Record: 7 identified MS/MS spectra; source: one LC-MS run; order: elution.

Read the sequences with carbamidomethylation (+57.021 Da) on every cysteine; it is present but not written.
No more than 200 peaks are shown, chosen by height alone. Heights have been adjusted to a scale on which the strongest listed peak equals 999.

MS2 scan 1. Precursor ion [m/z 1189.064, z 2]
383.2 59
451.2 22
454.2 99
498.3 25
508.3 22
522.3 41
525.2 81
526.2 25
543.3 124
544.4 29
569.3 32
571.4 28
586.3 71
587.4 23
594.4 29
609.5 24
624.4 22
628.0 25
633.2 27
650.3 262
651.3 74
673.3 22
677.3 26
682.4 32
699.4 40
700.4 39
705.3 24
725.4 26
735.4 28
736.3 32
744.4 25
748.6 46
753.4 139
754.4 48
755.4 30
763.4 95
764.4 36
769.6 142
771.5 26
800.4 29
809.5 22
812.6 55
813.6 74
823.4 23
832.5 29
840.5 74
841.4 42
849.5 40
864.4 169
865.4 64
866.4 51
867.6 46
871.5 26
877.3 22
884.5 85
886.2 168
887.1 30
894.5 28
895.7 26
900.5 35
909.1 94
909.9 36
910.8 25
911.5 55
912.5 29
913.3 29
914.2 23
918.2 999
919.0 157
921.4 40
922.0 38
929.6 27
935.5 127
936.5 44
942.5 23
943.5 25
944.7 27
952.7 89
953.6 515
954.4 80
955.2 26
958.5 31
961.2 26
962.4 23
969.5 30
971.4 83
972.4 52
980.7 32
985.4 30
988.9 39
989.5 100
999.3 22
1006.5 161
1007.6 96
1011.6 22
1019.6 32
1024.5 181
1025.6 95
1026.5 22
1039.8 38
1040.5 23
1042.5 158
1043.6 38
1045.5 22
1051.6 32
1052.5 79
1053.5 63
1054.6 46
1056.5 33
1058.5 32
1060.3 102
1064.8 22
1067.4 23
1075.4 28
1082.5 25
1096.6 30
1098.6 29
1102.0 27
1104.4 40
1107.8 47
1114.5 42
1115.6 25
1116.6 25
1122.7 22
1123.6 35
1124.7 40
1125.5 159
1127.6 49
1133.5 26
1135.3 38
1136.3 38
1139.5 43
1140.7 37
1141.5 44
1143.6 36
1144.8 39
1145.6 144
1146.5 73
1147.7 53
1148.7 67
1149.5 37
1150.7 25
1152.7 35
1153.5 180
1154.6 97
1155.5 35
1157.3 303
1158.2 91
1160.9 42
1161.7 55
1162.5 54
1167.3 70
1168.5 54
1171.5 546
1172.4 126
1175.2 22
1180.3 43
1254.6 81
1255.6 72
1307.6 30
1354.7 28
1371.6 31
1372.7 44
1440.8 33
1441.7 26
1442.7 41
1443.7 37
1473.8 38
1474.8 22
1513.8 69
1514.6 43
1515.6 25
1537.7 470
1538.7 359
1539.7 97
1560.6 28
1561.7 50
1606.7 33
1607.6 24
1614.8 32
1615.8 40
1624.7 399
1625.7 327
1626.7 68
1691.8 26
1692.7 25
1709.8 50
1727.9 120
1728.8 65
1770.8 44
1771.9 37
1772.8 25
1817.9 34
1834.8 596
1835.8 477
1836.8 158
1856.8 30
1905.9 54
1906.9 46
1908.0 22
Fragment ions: 451.2 y3 +M[Oxidation]ER, 522.3 y4 +A, 650.3 y5 +Q, 763.4 y6 +I, 864.4 y7 +T, 935.5 y8 +A, 1006.5 y9 +A, 1153.5 y10 +M[Oxidation], 1254.6 y11 +T, 1537.7 y13 +PW, 769.6 y13²⁺, 1624.7 y14 +S, 1834.8 y16 +PI, 918.2 y16²⁺, 1905.9 y17 +A, 953.6 y17²⁺, 1024.5 y19²⁺ +AA, 1060.3 y20²⁺ +A, 543.3 b6, 753.4 b8 +PI, 840.5 b9 +S, 1123.6 b11 +PW, 1371.6 b13 +TM[Oxidation], 1442.7 b14 +A, 1513.8 b15 +A, 1614.8 b16 +T, 1727.9 b17 +I, 633.2 y5-NH3, 1606.7 y14-H2O, 909.1 y16-H2O²⁺, 383.2 b4-H2O, 454.2 b5-H2O, 525.2 b6-H2O, 735.4 b8-H2O, 1709.8 b17-H2O, 725.4 a8, 526.2 b6-H2O isotope, 544.4 b6 isotope, 651.3 y5 isotope, 754.4 b8 isotope, 764.4 y6 isotope, 841.4 b9 isotope, 865.4 y7 isotope, 936.5 y8 isotope, 1007.6 y9 isotope, 1154.6 y10 isotope, 1255.6 y11 isotope, 1443.7 b14 isotope, 1514.6 b15 isotope, 1538.7 y13 isotope, 1625.7 y14 isotope, 1728.8 b17 isotope, 1835.8 y16 isotope, 1906.9 y17 isotope
Ranked matches:
1. EEAAAAPISPWTM[Oxidation]AATIQAM[Oxidation]ER (prob. 99%)

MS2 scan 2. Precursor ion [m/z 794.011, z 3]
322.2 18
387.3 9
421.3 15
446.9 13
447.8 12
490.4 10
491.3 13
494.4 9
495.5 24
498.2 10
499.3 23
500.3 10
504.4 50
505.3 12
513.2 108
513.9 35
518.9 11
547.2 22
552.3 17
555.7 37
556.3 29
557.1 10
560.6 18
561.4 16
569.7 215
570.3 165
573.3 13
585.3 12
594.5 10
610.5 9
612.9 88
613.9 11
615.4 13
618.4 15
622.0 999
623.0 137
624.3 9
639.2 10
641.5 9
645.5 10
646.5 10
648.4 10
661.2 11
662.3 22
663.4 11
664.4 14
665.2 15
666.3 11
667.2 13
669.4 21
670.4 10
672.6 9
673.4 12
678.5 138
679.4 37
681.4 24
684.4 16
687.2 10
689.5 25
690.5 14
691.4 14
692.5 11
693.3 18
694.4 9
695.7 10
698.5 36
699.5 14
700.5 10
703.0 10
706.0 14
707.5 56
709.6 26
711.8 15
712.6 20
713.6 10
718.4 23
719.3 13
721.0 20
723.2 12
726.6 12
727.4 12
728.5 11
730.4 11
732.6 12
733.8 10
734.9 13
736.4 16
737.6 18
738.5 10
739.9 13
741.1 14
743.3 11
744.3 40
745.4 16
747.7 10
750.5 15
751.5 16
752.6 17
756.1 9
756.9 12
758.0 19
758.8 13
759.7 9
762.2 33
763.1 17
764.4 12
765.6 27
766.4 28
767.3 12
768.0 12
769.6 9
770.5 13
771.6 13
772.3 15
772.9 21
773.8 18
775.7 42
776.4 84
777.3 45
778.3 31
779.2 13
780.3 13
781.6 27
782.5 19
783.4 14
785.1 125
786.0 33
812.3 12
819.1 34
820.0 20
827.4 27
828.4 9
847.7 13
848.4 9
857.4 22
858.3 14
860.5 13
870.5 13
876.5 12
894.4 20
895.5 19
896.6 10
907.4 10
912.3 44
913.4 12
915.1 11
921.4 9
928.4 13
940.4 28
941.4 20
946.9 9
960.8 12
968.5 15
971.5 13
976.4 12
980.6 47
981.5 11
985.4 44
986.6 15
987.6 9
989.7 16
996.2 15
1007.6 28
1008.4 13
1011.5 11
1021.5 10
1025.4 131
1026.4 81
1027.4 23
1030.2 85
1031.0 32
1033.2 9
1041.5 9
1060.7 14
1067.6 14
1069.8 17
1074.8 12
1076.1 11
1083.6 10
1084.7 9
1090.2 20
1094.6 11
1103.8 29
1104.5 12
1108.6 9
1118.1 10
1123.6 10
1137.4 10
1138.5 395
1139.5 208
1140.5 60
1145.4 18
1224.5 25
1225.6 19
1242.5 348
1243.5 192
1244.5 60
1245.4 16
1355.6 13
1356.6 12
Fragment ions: 827.4 y6, 985.4 y8 +GT, 1242.5 y10 +PC, 622.0 y10²⁺, 678.5 y11²⁺ +L, 819.1 y14²⁺ +PAL, 744.3 b7, 912.3 b9 +PA, 1025.4 b10 +L, 513.2 b10²⁺, 1138.5 b11 +L, 569.7 b11²⁺, 698.5 b13²⁺ +PC, 857.4 b16²⁺ +GTC, 980.6 b18²⁺ +DM, 1030.2 b19²⁺ +V, 1224.5 y10-H2O, 612.9 y10-H2O²⁺, 745.4 b7 isotope, 828.4 y6 isotope, 913.4 b9 isotope, 986.6 y8 isotope, 1026.4 b10 isotope, 1139.5 b11 isotope, 1225.6 y10-H2O isotope, 1243.5 y10 isotope
Ranked matches:
1. MDSHSGEPALLPCGTCDMVFR (prob. 99%)

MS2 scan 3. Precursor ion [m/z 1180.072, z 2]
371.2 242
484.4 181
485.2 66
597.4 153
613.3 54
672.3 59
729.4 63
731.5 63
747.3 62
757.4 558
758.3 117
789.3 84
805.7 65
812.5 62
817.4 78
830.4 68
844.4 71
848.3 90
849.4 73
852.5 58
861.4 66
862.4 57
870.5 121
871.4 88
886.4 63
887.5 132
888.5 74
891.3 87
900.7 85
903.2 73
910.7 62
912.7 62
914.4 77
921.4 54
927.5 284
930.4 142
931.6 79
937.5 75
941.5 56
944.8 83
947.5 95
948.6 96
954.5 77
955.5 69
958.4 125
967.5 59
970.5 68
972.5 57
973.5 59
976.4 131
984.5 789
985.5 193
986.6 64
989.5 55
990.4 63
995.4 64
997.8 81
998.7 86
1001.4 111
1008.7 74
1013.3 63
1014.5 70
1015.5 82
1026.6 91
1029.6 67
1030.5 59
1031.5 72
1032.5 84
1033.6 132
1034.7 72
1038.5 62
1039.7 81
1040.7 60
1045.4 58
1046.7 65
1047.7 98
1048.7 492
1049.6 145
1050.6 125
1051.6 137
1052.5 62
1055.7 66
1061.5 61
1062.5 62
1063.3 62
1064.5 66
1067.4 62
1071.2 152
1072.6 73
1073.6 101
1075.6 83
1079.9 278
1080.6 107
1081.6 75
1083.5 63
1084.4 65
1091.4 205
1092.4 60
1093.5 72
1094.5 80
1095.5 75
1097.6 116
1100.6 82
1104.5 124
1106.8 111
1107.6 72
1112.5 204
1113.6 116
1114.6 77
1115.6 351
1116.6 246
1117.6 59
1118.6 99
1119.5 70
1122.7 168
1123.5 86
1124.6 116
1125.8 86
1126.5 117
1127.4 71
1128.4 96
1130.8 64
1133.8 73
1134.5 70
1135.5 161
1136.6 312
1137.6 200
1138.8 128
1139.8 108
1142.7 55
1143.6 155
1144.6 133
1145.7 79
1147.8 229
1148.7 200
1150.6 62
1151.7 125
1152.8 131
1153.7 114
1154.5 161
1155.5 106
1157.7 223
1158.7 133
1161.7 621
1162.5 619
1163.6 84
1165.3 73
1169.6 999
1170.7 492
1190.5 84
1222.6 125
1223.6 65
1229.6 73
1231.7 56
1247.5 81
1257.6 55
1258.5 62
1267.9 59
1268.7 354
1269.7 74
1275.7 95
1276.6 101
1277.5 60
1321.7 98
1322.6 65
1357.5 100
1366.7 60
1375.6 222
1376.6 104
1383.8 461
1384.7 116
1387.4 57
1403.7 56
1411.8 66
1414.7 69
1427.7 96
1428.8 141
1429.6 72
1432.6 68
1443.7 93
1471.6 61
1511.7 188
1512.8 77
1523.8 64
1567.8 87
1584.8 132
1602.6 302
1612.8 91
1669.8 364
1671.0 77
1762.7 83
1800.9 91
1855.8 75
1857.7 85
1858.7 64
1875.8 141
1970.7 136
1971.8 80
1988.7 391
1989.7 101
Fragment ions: 371.2 y3 +VPR, 484.4 y4 +L, 597.4 y5 +I, 757.4 y6 +C, 870.5 y7 +I, 927.5 y8 +G, 984.5 y9 +G, 1112.5 y10 +Q, 1169.6 y11 +G, 1268.7 y12 +V, 1383.8 y13 +D, 1511.7 y14 +Q, 1612.8 y15 +T, 1669.8 y16 +G, 1800.9 y17 +M, 747.3 b7, 848.3 b8 +T, 976.4 b9 +Q, 1091.4 b10 +D, 1190.5 b11 +V, 1247.5 b12 +G, 1375.6 b13 +Q, 1432.6 b14 +G, 1602.6 b16 +GI, 1762.7 b17 +C, 1875.8 b18 +I, 852.5 y7-H2O, 967.5 y9-NH3, 1366.7 y13-NH3, 672.3 b6-H2O, 729.4 b7-H2O, 830.4 b8-H2O, 1229.6 b12-H2O, 1357.5 b13-H2O, 1471.6 b15-H2O, 1584.8 b16-H2O, 1857.7 b18-H2O, 1063.3 a10, 958.4 b9-H2O or y18²⁺, 485.2 y4 isotope, 758.3 y6 isotope, 985.5 y9 isotope, 1092.4 b10 isotope, 1113.6 y10 isotope, 1170.7 y11 isotope, 1269.7 y12 isotope, 1376.6 b13 isotope, 1384.7 y13 isotope, 1512.8 y14 isotope, 1671.0 y16 isotope, 1858.7 b18-H2O isotope
Ranked matches:
1. TVQDDMGTQDVGQGGICILVPR (prob. 99%)

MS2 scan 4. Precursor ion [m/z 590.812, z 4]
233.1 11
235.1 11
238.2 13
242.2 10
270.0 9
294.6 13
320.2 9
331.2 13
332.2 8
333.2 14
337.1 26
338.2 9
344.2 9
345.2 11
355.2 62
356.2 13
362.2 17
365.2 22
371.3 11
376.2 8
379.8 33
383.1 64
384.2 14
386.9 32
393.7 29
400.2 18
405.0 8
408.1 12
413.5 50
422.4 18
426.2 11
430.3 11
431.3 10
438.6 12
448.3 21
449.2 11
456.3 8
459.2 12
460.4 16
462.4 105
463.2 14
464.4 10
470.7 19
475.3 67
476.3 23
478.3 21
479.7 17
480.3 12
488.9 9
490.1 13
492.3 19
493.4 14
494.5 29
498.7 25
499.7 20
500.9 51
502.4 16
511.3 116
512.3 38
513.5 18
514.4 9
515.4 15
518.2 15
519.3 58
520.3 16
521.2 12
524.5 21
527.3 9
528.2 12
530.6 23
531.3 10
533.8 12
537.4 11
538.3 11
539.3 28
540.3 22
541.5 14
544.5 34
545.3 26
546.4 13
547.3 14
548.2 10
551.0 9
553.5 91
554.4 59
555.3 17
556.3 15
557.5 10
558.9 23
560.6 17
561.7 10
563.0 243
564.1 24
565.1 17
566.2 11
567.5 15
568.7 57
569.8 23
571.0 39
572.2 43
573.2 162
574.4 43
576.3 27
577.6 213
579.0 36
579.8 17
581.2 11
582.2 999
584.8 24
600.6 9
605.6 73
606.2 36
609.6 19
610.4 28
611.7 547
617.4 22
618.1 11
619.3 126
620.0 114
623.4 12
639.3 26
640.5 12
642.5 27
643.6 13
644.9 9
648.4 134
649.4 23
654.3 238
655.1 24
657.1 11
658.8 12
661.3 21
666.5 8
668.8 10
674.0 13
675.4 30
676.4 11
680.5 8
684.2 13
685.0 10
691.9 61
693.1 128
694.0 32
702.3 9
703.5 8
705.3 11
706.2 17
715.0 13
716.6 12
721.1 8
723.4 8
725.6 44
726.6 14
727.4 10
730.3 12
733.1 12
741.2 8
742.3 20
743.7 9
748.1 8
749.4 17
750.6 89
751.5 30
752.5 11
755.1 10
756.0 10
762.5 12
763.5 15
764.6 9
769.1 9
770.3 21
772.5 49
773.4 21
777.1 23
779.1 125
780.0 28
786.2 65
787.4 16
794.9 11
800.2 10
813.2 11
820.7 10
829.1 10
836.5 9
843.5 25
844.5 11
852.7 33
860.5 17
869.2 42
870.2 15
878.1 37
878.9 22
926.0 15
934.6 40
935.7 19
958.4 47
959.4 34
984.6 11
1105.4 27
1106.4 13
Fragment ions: 475.3 y4, 675.4 y6 +SI, 772.5 y7 +P, 693.1 y12²⁺, 462.4 y12³⁺, 750.6 y13²⁺ +D, 779.1 y14²⁺ +G, 611.7 y16³⁺ +KF, 654.3 y17³⁺ +Q, 511.3 b5-H2O, 553.5 b10-H2O²⁺, 619.3 y11²⁺ or b11²⁺, 476.3 y4 isotope, 676.4 y6 isotope, 773.4 y7 isotope
Ranked matches:
1. EGTLQKFGDFLQHSPSILQSK (prob. 99%)

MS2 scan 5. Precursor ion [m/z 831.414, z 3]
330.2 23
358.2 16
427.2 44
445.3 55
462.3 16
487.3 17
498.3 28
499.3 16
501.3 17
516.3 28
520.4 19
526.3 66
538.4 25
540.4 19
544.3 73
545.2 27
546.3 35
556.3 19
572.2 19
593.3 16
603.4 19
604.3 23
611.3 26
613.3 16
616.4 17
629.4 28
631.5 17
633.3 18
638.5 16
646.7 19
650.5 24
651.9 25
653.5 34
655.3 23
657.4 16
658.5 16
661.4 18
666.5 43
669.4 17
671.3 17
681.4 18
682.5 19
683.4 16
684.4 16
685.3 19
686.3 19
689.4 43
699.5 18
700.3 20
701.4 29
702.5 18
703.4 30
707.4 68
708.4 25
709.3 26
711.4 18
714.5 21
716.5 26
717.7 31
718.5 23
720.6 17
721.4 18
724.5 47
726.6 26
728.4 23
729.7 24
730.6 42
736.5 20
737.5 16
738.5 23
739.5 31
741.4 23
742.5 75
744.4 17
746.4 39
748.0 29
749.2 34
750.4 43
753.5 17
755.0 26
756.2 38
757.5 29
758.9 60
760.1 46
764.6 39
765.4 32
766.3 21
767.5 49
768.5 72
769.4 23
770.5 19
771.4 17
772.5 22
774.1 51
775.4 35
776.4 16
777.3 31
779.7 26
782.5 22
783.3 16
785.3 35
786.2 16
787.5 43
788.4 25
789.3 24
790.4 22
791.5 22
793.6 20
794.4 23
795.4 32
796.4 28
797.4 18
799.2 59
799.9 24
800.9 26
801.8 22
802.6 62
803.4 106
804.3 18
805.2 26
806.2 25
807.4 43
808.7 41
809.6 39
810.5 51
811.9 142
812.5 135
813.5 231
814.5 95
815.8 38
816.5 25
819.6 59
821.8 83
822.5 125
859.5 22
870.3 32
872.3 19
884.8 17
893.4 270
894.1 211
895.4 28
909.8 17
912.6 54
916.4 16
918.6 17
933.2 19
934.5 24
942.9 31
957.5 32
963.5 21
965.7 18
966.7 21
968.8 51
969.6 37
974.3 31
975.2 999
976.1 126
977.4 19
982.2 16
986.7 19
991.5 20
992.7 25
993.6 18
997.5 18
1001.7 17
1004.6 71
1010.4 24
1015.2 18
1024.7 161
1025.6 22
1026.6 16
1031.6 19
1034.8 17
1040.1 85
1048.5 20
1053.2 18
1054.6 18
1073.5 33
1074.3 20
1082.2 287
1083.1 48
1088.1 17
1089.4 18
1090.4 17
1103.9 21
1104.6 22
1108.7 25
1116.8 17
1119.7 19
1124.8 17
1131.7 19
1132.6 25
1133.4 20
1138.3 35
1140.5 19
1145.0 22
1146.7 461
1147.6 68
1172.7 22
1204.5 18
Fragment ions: 750.4 y7, 991.5 y9 +LK, 811.9 y15²⁺, 893.4 y16²⁺ +Y, 975.2 y17²⁺ +Y, 1082.2 y19²⁺ +DV, 1146.7 y20²⁺ +E, 330.2 b3 +SLE, 544.3 b5 +DV, 707.4 b6 +Y, 870.3 b7 +Y, 957.5 b8 +S, 1024.7 b18²⁺ or y18²⁺, 545.2 b5 isotope, 708.4 b6 isotope
Ranked matches:
1. SLEDVYYSNLTSELKM[Oxidation]TGLQGK (prob. 90%)

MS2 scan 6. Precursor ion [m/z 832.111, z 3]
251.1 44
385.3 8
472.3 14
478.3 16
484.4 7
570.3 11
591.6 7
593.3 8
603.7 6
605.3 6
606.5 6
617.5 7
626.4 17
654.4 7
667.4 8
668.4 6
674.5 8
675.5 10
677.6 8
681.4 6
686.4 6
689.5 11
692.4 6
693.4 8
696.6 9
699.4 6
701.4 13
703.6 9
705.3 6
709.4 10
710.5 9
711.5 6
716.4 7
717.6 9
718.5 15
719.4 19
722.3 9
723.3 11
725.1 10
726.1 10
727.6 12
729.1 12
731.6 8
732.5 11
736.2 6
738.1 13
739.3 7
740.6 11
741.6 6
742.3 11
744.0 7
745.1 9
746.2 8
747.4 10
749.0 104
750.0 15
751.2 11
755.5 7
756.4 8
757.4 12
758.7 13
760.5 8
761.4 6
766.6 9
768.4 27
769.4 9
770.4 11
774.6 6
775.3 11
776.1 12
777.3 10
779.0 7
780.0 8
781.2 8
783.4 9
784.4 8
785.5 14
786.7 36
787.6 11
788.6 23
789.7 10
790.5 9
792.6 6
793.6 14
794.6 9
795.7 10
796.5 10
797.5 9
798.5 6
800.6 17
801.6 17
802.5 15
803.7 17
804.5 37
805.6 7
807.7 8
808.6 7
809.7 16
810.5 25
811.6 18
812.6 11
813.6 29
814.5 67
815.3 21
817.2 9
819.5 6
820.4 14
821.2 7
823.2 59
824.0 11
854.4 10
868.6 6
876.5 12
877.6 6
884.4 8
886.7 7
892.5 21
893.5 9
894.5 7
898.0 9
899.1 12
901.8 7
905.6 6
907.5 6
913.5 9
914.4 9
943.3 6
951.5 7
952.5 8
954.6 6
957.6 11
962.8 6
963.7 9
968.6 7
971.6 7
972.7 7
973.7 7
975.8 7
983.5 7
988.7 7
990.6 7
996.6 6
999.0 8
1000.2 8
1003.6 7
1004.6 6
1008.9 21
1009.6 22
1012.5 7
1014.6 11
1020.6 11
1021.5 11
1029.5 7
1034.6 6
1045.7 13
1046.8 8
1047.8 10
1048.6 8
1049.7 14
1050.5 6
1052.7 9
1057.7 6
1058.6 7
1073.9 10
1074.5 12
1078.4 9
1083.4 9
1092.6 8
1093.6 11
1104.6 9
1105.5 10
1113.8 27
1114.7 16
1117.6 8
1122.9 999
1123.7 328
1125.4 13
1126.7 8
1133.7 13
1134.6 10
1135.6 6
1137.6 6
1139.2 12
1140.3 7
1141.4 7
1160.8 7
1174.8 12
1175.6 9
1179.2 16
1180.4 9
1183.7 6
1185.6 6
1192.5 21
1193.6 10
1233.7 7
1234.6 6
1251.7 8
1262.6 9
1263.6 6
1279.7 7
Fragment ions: 892.5 y8, 1122.9 y20²⁺, 749.0 y20³⁺, 786.7 y21³⁺ +L, 251.1 b2 +HL, 1008.9 b18²⁺, 1113.8 y20-H2O²⁺, 893.5 y8 isotope
Ranked matches:
1. HLPGPQQQAFKELQGLEDFIAK (prob. 99%)

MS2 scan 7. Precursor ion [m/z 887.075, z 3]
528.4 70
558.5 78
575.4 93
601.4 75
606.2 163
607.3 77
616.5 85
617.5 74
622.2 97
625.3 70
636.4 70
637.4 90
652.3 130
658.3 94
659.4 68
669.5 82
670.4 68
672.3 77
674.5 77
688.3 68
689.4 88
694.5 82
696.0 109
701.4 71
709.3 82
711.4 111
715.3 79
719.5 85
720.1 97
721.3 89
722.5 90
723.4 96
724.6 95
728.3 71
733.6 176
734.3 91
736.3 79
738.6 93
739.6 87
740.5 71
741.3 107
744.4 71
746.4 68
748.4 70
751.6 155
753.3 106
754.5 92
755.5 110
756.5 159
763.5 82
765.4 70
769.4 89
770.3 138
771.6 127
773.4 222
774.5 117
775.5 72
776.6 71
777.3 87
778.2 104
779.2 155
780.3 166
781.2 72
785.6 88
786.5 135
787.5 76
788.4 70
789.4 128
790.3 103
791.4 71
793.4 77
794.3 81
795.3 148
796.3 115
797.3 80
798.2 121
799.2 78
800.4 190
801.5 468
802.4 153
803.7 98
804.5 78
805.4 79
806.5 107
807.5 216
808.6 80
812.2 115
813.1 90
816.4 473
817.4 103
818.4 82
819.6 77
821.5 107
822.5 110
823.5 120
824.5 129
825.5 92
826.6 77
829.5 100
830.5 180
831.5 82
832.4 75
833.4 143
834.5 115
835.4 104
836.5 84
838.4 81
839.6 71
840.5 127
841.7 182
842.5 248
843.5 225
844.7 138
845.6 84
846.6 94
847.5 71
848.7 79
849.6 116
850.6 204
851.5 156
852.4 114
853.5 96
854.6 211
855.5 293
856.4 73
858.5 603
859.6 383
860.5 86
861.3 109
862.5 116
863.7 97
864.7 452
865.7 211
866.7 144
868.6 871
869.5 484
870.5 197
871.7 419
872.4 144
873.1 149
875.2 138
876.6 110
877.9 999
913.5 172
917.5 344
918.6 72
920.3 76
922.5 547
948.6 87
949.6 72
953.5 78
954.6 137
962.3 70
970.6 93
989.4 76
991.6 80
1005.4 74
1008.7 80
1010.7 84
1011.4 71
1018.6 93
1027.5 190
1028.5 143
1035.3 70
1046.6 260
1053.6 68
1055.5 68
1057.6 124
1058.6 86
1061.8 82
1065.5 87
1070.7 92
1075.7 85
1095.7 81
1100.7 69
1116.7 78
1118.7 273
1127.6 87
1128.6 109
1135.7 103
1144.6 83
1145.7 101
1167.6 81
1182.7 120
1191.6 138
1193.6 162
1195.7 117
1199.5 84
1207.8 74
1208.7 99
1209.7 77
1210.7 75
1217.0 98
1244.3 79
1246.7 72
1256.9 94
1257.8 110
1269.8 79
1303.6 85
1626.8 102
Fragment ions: 606.2 y5, 719.5 y6 +L, 816.4 y7 +P, 917.5 y8 +T, 1046.6 y9 +E, 1193.6 y10 +F, 1303.6 b10, 652.3 b10²⁺, 807.5 b12²⁺ +YF, 871.7 b13²⁺ +E, 922.5 b14²⁺ +T, 1027.5 b16²⁺ +PL, 1127.6 b18²⁺ +SI, 1191.6 b19²⁺ +Q, 701.4 y6-H2O, 607.3 y5 isotope, 817.4 y7 isotope, 918.6 y8 isotope
Ranked matches:
1. NHPDFMIDWM[Oxidation]YFETPLSIQMK (prob. 90%)
2. NHPDFM[Oxidation]IDWMYFETPLSIQMK (prob. 5%)
Positional isomers that this scan does not fully resolve.

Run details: Mass spectrometer Orbitrap Fusion ETD, fragmentation CID. The fragment scans are low resolution (about ±0.5 m/z). These are synthetic peptides, not a digest.